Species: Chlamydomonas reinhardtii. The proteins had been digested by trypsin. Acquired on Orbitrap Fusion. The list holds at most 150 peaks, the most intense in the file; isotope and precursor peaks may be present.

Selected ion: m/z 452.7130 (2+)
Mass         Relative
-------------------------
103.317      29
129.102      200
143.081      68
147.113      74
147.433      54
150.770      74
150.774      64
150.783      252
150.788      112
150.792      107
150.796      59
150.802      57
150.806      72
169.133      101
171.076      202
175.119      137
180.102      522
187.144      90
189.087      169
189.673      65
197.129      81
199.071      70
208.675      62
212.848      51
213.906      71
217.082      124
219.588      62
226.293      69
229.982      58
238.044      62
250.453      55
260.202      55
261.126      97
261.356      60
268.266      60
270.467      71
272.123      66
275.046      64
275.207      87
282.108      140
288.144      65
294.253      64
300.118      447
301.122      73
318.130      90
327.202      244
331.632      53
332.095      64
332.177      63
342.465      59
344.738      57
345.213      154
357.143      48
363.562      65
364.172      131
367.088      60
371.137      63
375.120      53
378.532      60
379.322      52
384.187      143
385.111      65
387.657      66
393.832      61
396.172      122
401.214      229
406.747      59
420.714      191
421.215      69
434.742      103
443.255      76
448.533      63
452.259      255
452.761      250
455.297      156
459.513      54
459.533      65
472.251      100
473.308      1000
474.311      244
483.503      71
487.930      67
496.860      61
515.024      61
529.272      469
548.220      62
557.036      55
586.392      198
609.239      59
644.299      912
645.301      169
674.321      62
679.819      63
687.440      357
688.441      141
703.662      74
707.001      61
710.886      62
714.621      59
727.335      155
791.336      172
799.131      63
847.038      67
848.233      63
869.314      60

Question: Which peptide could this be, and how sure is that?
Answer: LM[Oxidation]DGAPER
Probability correct: 99%

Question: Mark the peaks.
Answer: {"175.12": "y_1", "197.13": "b_2-CH4SO", "261.13": "b_2", "364.17": "y_7-CH4SO^2+", "384.19": "y_3-NH3", "387.66": "y_7-NH3^2+", "396.17": "y_7^2+", "401.21": "y_3", "420.71": "p-CH4SO^2+", "421.22": "p-CH4SO^2+ isotope", "472.25": "y_4", "529.27": "y_5", "644.30": "y_6", "645.30": "y_6 isotope", "727.34": "y_7-CH4SO", "791.34": "y_7"}

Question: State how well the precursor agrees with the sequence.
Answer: The theoretical m/z is 452.7133, which gives an error of -0.6 ppm.

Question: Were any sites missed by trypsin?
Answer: Zero.

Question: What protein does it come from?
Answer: Guanylate kinase 1 (CHLRE_09g394102v5, A0A2K3DEF1), residues 64 to 71.